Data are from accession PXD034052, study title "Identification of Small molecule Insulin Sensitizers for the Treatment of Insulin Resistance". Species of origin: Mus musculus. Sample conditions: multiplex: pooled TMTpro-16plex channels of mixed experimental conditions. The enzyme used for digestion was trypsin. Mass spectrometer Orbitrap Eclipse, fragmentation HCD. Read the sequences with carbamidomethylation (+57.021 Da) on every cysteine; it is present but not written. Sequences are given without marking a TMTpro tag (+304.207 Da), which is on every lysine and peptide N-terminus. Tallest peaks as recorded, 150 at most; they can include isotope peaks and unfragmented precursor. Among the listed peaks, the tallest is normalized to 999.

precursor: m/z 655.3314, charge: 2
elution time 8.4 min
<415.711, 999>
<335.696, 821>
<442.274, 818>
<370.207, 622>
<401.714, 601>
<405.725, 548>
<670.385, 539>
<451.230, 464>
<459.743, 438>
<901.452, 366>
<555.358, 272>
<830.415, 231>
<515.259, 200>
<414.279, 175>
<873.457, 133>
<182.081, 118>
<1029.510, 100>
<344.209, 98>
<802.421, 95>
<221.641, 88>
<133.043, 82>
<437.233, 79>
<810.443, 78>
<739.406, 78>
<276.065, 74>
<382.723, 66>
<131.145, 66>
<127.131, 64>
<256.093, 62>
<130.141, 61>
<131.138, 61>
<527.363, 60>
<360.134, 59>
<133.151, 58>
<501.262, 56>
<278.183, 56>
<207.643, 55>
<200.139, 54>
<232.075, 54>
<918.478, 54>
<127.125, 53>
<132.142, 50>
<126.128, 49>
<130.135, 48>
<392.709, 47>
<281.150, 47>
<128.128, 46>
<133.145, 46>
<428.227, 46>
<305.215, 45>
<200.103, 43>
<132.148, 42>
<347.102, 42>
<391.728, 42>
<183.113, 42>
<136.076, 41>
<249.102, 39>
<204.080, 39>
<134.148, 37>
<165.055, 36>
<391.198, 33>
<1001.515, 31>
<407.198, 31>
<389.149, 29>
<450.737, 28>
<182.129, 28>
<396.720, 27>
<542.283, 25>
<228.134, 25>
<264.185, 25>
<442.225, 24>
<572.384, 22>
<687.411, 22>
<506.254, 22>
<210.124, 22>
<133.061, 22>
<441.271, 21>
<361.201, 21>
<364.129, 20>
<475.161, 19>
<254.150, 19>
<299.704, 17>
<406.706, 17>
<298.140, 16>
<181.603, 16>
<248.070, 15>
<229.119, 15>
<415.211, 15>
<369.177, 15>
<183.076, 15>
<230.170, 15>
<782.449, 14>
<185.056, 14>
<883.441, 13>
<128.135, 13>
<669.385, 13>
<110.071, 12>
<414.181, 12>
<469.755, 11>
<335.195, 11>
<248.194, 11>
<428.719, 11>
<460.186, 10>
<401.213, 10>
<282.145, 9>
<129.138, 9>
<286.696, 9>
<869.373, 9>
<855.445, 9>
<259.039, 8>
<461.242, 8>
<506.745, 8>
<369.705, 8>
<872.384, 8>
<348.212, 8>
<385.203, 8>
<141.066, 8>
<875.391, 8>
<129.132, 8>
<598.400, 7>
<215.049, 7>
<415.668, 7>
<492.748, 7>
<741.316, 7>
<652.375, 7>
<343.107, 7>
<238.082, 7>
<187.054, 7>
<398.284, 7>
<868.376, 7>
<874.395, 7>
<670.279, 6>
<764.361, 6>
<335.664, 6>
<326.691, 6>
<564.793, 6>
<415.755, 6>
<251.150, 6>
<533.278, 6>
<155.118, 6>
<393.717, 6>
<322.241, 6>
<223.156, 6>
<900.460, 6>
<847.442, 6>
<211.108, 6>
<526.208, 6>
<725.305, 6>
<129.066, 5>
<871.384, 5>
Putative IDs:
1. HIDCAQVY 99%
Modifications: only the fixed ones | Precursor error: +1.9 ppm | Share of listed intensity explained: 56% | Bonds covered: 7 of 7 | Protein: Aldo-keto reductase family 1 member B1 (Akr1b1, P45376) | Organism: Mus musculus | Measured neutral mass: 1308.648 Da | Cleavage: one end was not made by the enzyme | Residues the ladder does not order: none
Identified fragments:
- b4++, 415.711
- b1, 442.274
- b3, 670.385
- b5++, 451.230
- b5, 901.452
- b2, 555.358
- b4, 830.415
- b6++, 515.259
- a1, 414.279
- a5, 873.457
- y1, 182.081
- b6, 1029.510
- a4, 802.421
- imm. C(cam), 133.043
- int DC, 276.065
- reporter, 131.145
- reporter, 127.131
- reporter, 130.141
- reporter, 131.138
- a2, 527.363
- int CAQ, 360.134
- reporter, 133.151
- int QV-CO, 200.139
- int CA, 232.075
- reporter, 127.125
- reporter, 132.142
- reporter, 126.128
- reporter, 130.135
- y2, 281.150
- reporter, 128.128
- reporter, 133.145
- tag ion, 305.215
- int AQ, 200.103
- reporter, 132.148
- int DCA, 347.102
- imm. Y, 136.076
- int CA-CO, 204.080
- reporter, 134.148
- y3-H2O, 391.198
- a6, 1001.515
- int IDC, 389.149
- int QV, 228.134
- b5-H2O++, 442.225
- b6-H2O++, 506.254
- int DCAQ, 475.161
- b4-H2O++, 406.706
- int DC-CO, 248.070
- int ID, 229.119
- b5-H2O, 883.441
- reporter, 128.135
- imm. H, 110.071
- int IDCA, 460.186
- reporter, 129.138
- b6-NH3++, 506.745
- reporter, 129.132
- b3-H2O, 652.375
- b7++, 564.793